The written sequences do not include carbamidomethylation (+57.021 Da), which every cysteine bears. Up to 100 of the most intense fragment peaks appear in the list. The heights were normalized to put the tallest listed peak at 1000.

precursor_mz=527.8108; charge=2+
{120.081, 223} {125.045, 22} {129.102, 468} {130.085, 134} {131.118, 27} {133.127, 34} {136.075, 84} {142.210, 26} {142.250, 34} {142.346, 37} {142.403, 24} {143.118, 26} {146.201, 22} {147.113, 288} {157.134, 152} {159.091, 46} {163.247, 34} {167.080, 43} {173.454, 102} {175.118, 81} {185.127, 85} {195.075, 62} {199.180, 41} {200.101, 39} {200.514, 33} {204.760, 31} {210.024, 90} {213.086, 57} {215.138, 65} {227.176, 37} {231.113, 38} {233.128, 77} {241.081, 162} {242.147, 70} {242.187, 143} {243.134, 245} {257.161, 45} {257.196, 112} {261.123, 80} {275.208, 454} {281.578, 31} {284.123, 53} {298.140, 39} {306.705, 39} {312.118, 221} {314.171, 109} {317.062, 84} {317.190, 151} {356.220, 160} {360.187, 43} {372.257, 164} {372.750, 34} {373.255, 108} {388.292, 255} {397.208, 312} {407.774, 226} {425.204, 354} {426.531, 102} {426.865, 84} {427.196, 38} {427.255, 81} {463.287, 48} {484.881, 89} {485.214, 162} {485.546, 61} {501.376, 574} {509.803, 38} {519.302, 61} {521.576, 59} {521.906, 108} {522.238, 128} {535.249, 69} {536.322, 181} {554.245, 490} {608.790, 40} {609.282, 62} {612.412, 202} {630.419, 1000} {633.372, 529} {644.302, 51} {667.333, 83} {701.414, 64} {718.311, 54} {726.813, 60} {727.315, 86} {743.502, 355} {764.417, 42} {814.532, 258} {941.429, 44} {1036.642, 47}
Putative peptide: [-17.0265]-QEALELIKK, very high, 99%
Modifications: cyclisation to pyroglutamate on the N-terminus
Theoretical neutral mass: 1053.6070 Da
Precursor mass error: +0.0 ppm
Cleavages seen: 7 of 8
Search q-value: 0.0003
Measured neutral mass: 1053.607 Da
Matched peaks: 147.113 = y1 +K, 275.208 = y2 +K, 388.292 = y3 +I, 501.376 = y4 +L, 630.419 = y5 +E, 743.502 = y6 +L, 372.257 = y6^2, 814.532 = y7 +A, 407.774 = y7^2, 241.081 = b2 +[-17.0265]-QE, 312.118 = b3 +A, 425.204 = b4 +L, 554.245 = b5 +E, 667.333 = b6 +L, 129.102 = y1-H2O, 130.085 = y1-NH3, 257.196 = y2-H2O, 612.412 = y5-H2O, 306.705 = y5-H2O^2, 463.287 = y8-H2O^2, 213.086 = a2, 284.123 = a3, 397.208 = a4, 519.302 = precursor-NH3^2, 157.134 = AL-CO internal, 185.127 = AL internal, 199.180 = LI-CO internal, 215.138 = LE-CO internal, 227.176 = LI internal, 242.187 = IK internal, 243.134 = LE internal, 314.171 = EAL internal, 356.220 = LEL internal, 427.255 = ALEL internal
Likely also present: EKDRDPEAQFEMPYVVR (4+), giving 175.118 = y1, 373.255 = y3, 536.322 = y4, 633.372 = y5, 644.302 = b5, 764.417 = y6, 941.429 = b8

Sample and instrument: Cleavage enzyme: trypsin. MS instrument: Orbitrap Fusion | fragmentation: HCD.